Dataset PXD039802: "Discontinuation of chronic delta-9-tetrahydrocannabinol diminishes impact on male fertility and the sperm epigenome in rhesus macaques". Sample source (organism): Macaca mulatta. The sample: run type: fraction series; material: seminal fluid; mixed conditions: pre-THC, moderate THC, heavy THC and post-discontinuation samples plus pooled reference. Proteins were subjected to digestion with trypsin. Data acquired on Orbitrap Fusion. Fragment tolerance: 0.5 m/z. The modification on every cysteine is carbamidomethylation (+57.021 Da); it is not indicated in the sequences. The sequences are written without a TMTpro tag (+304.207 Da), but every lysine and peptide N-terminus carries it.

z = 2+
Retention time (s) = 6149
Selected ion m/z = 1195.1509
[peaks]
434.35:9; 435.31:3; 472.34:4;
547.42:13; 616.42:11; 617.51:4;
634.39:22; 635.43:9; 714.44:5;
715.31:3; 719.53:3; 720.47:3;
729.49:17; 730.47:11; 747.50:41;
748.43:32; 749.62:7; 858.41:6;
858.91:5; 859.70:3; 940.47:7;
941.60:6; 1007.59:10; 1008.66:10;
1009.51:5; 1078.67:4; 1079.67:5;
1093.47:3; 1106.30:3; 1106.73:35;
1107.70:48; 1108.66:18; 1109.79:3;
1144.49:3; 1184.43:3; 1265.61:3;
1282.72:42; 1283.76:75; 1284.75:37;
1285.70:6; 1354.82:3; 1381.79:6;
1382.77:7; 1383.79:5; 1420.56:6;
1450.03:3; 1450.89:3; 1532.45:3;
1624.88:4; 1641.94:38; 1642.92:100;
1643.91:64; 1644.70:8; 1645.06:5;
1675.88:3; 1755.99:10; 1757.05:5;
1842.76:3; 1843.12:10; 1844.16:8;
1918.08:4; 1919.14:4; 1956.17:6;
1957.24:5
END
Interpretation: no reliable match
Observed mass: 2388.287 Da